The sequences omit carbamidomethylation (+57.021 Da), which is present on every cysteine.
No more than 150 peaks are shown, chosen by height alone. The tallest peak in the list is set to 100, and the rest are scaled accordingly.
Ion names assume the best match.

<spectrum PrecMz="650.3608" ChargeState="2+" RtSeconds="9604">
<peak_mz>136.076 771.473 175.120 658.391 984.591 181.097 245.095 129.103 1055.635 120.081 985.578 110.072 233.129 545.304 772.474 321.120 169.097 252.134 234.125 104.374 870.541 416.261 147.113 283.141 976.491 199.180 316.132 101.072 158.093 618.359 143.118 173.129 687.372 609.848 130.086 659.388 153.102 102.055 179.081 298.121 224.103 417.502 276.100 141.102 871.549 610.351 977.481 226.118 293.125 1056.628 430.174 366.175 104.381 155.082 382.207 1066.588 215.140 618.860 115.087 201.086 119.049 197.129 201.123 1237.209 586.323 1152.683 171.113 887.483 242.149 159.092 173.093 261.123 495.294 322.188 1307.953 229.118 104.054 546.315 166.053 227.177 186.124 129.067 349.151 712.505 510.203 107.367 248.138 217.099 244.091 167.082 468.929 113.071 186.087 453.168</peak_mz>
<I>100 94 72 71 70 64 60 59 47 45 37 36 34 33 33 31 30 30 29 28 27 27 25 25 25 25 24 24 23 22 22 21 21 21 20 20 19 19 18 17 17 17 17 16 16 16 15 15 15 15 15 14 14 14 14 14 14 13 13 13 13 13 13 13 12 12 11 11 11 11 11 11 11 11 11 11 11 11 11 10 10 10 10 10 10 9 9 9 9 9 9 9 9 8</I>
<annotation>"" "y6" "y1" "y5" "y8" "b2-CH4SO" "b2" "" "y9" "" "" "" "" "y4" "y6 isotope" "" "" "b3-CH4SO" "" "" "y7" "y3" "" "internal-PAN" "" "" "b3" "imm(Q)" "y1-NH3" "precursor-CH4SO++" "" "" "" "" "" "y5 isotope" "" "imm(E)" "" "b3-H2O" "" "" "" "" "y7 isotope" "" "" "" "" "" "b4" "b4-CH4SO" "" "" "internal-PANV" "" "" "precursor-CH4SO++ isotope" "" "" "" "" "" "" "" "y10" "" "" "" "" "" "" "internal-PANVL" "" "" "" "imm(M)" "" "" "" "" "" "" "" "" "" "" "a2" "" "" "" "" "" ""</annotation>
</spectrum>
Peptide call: M(+15.99)PANVLLEQLR
Confidence in the match: confident, 99%
Alternatives: none in contention
Mods: oxidation on M1
Chemical formula: C56H98N16O17S
Matched intensity: 44%
Protein match: Translation initiation factor IF-2 (infB, Q7WHG2)
Protein positions: 15-25
Organism: Bordetella bronchiseptica
Order not shown by the fragments: Q9-L10

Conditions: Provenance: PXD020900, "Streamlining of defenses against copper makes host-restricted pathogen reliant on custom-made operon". The sample derives from Bordetella bronchiseptica. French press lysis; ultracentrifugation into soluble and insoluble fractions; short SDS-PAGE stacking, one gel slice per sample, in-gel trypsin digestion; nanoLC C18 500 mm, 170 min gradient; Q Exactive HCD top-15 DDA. Experimental condition: material: cells; medium: Stainer-Scholte medium. Peptides were produced with trypsin as the protease. Instrument used: Q Exactive.